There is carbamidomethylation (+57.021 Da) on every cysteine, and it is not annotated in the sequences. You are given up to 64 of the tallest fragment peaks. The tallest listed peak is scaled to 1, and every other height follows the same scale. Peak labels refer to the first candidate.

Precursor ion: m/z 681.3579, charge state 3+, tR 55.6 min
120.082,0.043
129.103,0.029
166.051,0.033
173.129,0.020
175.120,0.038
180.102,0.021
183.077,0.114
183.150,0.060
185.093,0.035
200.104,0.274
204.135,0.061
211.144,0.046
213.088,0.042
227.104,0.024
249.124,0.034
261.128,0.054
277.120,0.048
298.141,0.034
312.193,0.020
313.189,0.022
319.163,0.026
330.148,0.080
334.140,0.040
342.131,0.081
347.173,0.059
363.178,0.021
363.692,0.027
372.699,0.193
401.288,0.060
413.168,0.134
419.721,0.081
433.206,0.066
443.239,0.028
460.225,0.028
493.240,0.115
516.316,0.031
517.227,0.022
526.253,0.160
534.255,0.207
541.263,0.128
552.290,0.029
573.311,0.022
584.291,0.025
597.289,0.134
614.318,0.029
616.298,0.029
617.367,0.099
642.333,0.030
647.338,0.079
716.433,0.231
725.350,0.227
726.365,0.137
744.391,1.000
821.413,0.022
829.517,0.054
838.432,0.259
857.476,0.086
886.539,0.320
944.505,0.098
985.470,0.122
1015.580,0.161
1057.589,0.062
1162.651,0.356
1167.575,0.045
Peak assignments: 744.391 y7, 200.104 internal AQ, 838.432 b8, 725.350 b7, 534.255 y5, 372.699 y7^2, 526.253 b5, 597.289 b6, 413.168 b4, 541.263 internal PLTND, 985.470 b9, 944.505 y9, 857.476 y8, 342.131 b3, 647.338 y6, 433.206 y4, 1057.589 y10, 204.135 y2, 183.150 internal IP-CO, 261.128 internal LM(ox), 211.144 internal IP, 1167.575 b11-H2O, 213.088 b2, 185.093 a2, 298.141 internal PEA, 129.103 y1-H2O, 460.225 internal AQLM(ox), 363.692 y7-H2O^2, 319.163 y3, 227.104 internal PE, 821.413 b8-NH3, 313.189 internal LAQ, 517.227 y5-NH3, 312.193 internal PLT
Best candidate: DPEALAQLM(ox)LSIPLTNDGK [98%]
Modified residues: oxidation on M9 | Formula: C88H148N22O31S | Calculated mass: 2041.0402 Da | Matched intensity: 62% | Bond coverage: 16 of 18 | From protein: DCC-interacting protein 13-beta (APPL2, Q8NEU8) | Protein positions: 621-639 | Species: Homo sapiens | Precursor neutral mass: 2041.052 Da

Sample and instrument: Source species: Homo sapiens. The digesting enzyme was trypsin. The experiment used HCD for fragmentation.